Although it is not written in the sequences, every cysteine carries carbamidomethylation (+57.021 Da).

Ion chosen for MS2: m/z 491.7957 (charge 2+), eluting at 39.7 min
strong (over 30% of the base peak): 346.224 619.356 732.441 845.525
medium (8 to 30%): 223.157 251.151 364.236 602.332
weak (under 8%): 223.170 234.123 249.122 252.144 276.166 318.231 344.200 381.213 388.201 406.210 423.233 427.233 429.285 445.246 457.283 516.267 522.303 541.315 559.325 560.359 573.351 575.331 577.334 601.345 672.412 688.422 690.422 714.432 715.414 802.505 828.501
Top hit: HLIPVFTR, probability 65% or HIIPVFTR, probability 30%
Precursor neutral mass: 981.577 Da
Fragment ions (first sequence):
| m/z | ion |
|---|---|
| 276.166 | y2 |
| 423.233 | y3 |
| 522.303 | y4 |
| 619.356 | y5 |
| 732.441 | y6 |
| 845.525 | y7 |
| 251.151 | b2 |
| 364.236 | b3 |
| 560.359 | b5 |
| 406.210 | y3-NH3 |
| 601.345 | y5-H2O |
| 602.332 | y5-NH3 |
| 714.432 | y6-H2O |
| 715.414 | y6-NH3 |
| 828.501 | y7-NH3 |
| 346.224 | b3-H2O |
| 223.157 | a2 |
| 249.122 | int FT |
| 344.200 | int PVF |
| 445.246 | int PVFT |
| 457.283 | int IPVF |

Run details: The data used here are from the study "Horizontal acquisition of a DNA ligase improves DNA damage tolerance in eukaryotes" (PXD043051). The specimen is from Adineta vaga. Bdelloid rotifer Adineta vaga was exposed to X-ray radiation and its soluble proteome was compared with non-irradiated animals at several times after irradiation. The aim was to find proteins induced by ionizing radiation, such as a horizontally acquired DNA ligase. Sample details: material: whole animal soluble protein extract. Digestion enzyme: trypsin. The instrument in this experiment was timsTOF Pro.